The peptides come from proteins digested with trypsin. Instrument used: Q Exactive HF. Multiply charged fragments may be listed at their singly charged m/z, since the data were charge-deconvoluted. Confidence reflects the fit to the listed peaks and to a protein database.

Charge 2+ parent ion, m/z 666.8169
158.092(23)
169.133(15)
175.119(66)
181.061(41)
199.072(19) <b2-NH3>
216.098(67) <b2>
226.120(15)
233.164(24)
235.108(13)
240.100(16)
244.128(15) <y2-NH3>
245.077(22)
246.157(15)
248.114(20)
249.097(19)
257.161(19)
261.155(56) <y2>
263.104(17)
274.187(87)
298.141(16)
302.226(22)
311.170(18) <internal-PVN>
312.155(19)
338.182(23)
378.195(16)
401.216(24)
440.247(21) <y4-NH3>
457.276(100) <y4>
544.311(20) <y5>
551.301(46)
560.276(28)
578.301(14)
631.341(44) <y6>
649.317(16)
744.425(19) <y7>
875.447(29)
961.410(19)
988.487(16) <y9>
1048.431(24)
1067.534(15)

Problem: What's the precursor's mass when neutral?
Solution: The m/z less the proton mass (1.00728), all multiplied by 2, is 1331.619 Da.

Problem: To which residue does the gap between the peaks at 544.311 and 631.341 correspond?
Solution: The observed gap, 87.030, agrees with the residue mass of serine (S), 87.032.

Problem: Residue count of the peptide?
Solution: Length: 12 residues.

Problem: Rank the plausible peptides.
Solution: SQEDEISSPVNK
P(correct): 0.99

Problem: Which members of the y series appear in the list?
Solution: y2, y4, y5, y6, y7 and y9.

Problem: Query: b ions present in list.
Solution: b2.

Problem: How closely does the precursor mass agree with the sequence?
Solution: Theoretical m/z = 666.8175, thus error = -0.9 ppm.

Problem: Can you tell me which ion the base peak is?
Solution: At m/z 457.276 the ion is y4, which denotes the last 4 residues (PVNK), charge 1+.